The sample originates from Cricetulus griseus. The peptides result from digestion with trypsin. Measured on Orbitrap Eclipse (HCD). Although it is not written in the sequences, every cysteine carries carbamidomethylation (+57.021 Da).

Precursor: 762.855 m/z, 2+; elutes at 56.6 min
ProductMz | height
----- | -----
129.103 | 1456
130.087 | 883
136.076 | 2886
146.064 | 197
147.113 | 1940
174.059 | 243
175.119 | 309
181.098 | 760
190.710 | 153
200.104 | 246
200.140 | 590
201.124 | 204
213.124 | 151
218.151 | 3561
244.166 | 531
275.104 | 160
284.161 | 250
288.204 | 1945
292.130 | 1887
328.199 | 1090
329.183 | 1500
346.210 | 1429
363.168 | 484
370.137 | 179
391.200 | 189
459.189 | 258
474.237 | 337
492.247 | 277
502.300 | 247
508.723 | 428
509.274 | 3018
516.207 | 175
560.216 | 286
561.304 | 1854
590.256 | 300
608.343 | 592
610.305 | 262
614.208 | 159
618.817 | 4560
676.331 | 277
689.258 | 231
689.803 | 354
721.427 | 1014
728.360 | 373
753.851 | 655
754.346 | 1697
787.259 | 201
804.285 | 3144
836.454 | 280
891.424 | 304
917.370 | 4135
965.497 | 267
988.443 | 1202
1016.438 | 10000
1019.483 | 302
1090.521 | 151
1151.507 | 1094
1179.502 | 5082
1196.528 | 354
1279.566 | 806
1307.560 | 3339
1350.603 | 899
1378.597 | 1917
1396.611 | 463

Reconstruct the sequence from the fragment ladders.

With a charge of 2+, the precursor at m/z 762.855 amounts to 1523.695 Da as a neutral molecule.

y series, C-terminal end first, starting from the mass of water plus a proton (19.018):
y1 147.113: +128.095 = K
y2 218.151: +71.038 = A
y3 346.210: +128.059 = Q
y4 509.274: +163.064 = Y
y5 608.343: +99.069 = V
y6 721.427: +113.084 = L/I
y7 836.454: +115.027 = D
y8 965.497: +129.043 = E
The last y ion falls 559.21 short of MH+, which corresponds to a gap, not read here

Here is the b series, read from the N-terminus and starting from a proton (1.007):
b1 174.059: +173.052 = M with the terminal +42.01
b? 560.216: +386.157 = a gap, not read here
b? 689.258: +129.042 = E
b? 804.285: +115.027 = D
b? 917.370: +113.085 = L/I
b? 1016.438: +99.068 = V
b? 1179.502: +163.064 = Y
b? 1307.560: +128.058 = Q
b? 1378.597: +71.037 = A
From the last b ion to the whole peptide (MH+ - H2O): 128.10 = K

Combined: [Acetyl]-M[gap 386.157]EDLVYQAK. These steps give only the mass of each gap. Any L could be I.

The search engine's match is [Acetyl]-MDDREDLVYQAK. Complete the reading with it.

DDR weighs 386.155, for the gap of 386.157.
Peptide mass: 1523.693 Da (calculated).

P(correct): 99%
Interpreted peaks: b8 (1016.438), b9 (1179.502), y10++ (618.817), b7 (917.370), y2 (218.151), b10 (1307.560), b6 (804.285), y4 (509.274), imm Y (136.076), y1 (147.113), b11 (1378.597), int(YQ) (292.130), y9++ (561.304), parent-NH3++ (754.346), y3-NH3 (329.183), y1-H2O (129.103), y3 (346.210), a8 (988.443), a9 (1151.507), y3-H2O (328.199), y6 (721.427), a11 (1350.603), y1-NH3 (130.087), a10 (1279.566), parent-H2O++ (753.851), y5 (608.343), y2-H2O (200.140), int(YQA) (363.168), b8++ (508.723), b11++ (689.803), b9++ (590.256), b4 (560.216), y7 (836.454), y11++ (676.331), y4-NH3 (492.247), y8 (965.497), y10-NH3++ (610.305), b7++ (459.189), int(QA) (200.104), b1 (174.059), b5 (689.258), y2-NH3 (201.124), b6-NH3 (787.259), a1 (146.064), int(VYQ) (391.200), int(DDRE) (516.207)